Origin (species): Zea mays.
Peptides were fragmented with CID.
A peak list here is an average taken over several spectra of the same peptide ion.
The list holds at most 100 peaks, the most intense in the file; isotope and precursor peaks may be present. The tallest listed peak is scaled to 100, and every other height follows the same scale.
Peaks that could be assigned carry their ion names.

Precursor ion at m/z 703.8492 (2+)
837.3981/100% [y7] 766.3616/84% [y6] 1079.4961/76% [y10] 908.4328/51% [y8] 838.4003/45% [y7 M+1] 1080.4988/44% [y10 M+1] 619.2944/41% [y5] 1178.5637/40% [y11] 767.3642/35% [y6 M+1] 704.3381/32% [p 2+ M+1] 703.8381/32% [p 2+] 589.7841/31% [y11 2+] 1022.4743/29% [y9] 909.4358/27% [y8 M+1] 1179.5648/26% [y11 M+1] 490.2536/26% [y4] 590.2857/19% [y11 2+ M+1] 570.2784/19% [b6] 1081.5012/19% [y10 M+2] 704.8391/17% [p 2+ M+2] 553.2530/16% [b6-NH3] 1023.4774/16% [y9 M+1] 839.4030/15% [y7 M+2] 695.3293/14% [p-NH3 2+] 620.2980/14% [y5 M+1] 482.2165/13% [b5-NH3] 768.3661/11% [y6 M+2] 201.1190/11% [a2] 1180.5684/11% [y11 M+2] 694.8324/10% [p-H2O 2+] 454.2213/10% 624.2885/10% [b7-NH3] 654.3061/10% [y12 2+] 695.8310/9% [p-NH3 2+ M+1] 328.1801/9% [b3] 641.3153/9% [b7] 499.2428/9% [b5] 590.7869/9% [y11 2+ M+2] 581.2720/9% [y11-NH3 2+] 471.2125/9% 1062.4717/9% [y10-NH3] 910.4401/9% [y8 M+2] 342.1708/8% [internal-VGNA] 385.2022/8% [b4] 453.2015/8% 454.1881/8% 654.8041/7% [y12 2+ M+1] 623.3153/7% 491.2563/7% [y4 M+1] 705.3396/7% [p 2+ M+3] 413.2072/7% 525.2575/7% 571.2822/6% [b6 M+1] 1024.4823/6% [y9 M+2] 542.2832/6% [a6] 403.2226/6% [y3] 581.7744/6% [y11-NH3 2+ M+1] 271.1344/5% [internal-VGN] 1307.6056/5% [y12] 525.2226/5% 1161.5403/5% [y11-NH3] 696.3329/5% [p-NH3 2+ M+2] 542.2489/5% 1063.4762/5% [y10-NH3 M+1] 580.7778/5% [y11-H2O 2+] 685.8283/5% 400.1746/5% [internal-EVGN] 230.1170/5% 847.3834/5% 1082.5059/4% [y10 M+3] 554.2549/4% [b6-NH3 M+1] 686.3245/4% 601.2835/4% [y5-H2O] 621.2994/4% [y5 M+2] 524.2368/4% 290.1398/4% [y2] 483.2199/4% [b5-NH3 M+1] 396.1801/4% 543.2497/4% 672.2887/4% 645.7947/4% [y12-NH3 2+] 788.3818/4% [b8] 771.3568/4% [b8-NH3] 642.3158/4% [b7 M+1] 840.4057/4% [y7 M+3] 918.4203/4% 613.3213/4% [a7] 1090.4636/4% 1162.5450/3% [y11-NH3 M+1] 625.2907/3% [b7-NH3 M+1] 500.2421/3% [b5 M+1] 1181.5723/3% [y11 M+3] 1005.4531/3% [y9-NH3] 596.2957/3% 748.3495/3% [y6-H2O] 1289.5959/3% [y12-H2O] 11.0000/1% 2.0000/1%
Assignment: VEVGNAAFESLDR 99%
Modifications: none; Bond coverage: 11 of 12